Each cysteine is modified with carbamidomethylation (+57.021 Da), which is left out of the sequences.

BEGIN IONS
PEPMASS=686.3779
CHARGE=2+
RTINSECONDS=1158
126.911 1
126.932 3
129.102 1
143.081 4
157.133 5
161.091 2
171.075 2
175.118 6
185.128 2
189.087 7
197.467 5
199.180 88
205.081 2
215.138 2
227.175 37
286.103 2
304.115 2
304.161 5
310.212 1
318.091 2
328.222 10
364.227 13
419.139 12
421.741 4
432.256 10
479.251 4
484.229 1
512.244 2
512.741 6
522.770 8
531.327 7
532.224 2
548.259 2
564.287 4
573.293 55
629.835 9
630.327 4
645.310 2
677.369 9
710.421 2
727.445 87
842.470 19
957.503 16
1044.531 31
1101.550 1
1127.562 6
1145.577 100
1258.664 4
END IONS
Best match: LITSDDPVVKER
How sure: almost certain
Precursor mass error: +0.5 ppm; Intensity explained: 93%; Bond coverage: 10 of 11; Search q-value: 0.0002; Observed mass: 1370.741 Da; Order not shown by the fragments: P7-V8
What each peak is: y1 (175.118) | y2 (304.161) | y3 (432.256) | y4 (531.327) | y6 (727.445) | y6++ (364.227) | y7 (842.470) | y7++ (421.741) | y8 (957.503) | y8++ (479.251) | y9 (1044.531) | y9++ (522.770) | y10 (1145.577) | y10++ (573.293) | y11 (1258.664) | y11++ (629.835) | b2 (227.175) | b3 (328.222) | b6 (645.310) | y6-NH3 (710.421) | y10-H2O (1127.562) | y10-H2O++ (564.287) | b3-H2O (310.212) | a2 (199.180) | prec-H2O++ (677.369) | internal TS-CO (161.091) | internal TS-H2O (171.075) | internal TS (189.087) | internal IT (215.138) | internal TSD-H2O (286.103) | internal TSD (304.115) | internal SDD (318.091) | internal TSDD (419.139)

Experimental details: Protein cleavage by trypsin. For these spectra the fragmentation method was HCD.